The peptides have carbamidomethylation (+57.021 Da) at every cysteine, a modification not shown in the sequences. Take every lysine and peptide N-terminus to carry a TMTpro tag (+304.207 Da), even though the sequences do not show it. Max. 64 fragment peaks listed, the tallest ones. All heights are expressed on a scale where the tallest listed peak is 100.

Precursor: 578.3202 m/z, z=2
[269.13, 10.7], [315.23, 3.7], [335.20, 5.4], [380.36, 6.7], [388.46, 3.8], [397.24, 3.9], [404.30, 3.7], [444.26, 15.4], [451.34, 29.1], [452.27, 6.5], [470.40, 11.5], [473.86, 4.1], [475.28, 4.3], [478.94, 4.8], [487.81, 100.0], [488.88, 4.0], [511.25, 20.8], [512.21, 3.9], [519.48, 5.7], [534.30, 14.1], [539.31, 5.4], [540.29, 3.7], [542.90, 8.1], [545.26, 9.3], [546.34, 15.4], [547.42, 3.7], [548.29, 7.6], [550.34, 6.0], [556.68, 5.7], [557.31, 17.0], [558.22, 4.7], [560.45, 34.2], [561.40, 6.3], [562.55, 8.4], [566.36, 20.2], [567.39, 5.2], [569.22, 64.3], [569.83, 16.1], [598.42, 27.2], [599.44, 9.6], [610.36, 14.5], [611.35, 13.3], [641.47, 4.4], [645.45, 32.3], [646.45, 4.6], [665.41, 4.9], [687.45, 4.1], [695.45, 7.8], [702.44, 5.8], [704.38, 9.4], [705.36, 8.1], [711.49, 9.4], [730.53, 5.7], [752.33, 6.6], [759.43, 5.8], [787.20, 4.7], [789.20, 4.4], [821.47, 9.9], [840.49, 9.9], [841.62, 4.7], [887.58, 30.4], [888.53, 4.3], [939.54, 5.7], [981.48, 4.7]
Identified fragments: 269.13 is y2, 397.24 is y3, 404.30 is b1, 475.28 is b2, 511.25 is y5, 512.21 is y5 iso1, 546.34 is b3, 547.42 is b3 iso1, 569.22 is parent-H2O^2, 610.36 is y6, 645.45 is b4, 646.45 is b4 iso1, 702.44 is b5, 752.33 is y8, 759.43 is b6, 887.58 is b7, 888.53 is b7 iso1
Call: VAAVGGQSY (high)
PTMs: only the fixed ones | Formula: C45[13C]7H83N11[15N]2O16 | Calculated mass: 1154.6256 Da | Matched intensity: 31% | Bonds covered: 7 of 8 | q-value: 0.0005 | Source protein: Phosphofurin acidic cluster sorting protein 1 (PACS1, Q6VY07) | Protein positions: 626-634 | Organism: Homo sapiens | Measured neutral mass: 1154.626 Da | Specificity: one end was not made by the enzyme | Order not shown by the fragments: S8-Y9

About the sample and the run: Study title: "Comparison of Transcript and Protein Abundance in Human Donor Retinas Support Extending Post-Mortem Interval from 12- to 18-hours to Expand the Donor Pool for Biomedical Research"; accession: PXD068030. The sample was taken from Homo sapiens. Conditions of this sample: material: retina (macular punch inferior to fovea); mixed in multiplex: post-mortem interval 12 h and 18 h, 7 donors; fraction: high pH fraction 21% acetonitrile. The peptides result from digestion with trypsin. Which instrument and fragmentation? Orbitrap Eclipse and CID. Expect fragment mass errors of up to 0.5 m/z.